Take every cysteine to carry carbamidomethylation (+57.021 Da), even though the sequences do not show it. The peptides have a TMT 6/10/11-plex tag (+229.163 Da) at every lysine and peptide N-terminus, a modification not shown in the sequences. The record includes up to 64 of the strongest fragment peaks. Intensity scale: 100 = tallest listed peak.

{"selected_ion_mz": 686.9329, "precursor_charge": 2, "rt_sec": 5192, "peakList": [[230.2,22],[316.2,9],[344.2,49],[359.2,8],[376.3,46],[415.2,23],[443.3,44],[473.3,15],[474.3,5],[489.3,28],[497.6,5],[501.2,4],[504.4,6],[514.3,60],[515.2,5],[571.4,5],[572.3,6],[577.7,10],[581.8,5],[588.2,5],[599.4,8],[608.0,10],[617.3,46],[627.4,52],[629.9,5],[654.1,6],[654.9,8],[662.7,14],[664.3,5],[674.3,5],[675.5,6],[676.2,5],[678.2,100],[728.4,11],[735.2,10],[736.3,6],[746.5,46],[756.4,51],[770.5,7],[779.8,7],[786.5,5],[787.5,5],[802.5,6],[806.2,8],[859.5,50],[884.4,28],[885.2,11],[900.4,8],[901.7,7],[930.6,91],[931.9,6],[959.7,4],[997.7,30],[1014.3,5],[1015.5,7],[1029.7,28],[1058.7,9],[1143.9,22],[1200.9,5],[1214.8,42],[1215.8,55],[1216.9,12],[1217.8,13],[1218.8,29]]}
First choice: NVALEQLK
Confidence: near certain, 99%
Other possibilities: none close
Modified residues: only the fixed ones | Monoisotopic mass: 1371.8491 Da | Share of listed intensity explained: 65% | Backbone bonds with an ion: 7 of 7 | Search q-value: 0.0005 | Protein's organism: Paratrimastix pyriformis | Neutral mass: 1371.851 Da | Order not fixed by the main ion series: none
Interpreted peaks:
a1	316.2
b1	344.2
y1-NH3	359.2
y1	376.3
a2	415.2
b2	443.3
y2	489.3
b3	514.3
b3 isotope	515.2
y3	617.3
b4	627.4
prec-H2O++	678.2
y4-H2O or a5	728.4
y4	746.5
b5	756.4
y5	859.5
b6	884.4
b6 isotope	885.2
y6	930.6
b7	997.7
y7	1029.7

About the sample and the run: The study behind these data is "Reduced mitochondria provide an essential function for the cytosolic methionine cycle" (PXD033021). Organism: Paratrimastix pyriformis. The sample: material: cells; tmt channels: differential centrifugation subcellular fractions (LOPIT). Digested with trypsin. How were the spectra acquired? On Orbitrap Fusion, using CID. Fragment masses are of low resolution, good to about 0.5 m/z.